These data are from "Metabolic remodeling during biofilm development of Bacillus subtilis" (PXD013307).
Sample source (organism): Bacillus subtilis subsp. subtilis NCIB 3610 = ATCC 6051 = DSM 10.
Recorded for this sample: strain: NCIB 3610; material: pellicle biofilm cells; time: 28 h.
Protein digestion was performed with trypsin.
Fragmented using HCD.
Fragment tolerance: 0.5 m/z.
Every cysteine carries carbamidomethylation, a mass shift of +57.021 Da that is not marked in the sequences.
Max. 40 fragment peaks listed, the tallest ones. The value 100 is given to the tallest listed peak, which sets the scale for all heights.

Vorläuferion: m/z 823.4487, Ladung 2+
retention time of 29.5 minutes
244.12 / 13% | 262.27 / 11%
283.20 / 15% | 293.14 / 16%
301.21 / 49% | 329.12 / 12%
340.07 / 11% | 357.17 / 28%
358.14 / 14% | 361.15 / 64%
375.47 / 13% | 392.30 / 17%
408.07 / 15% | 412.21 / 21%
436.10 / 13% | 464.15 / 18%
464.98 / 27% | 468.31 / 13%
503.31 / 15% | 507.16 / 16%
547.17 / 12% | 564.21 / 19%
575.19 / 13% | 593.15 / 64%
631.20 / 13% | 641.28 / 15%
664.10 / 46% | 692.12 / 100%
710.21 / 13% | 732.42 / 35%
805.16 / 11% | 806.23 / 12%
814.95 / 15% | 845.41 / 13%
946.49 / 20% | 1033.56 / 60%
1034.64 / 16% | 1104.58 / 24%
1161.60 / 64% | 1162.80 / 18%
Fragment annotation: 262.27 is y2 +SR; 503.31 is y4 +QL; 631.20 is y5 +Q; 732.42 is y6 +T; 845.41 is y7 +I; 946.49 is y8 +T; 1033.56 is y9 +S; 1104.58 is y10 +A; 1161.60 is y11 +G; 357.17 is b3 +KID; 244.12 is y2-H2O; 340.07 is b3-NH3; 468.31 is b4-NH3; 329.12 is a3; 1034.64 is y9 13C; 1162.80 is y11 13C
Candidate: KIDQGASTITQQLSR (confidence 99%)
Theoretical neutral mass: 1644.8795 Da
Precursor mass error: +2.0 ppm
Matched intensity: 37%
Cleavages seen: 10 of 14
Taxon: Bacillus subtilis
Measured neutral mass: 1644.883 Da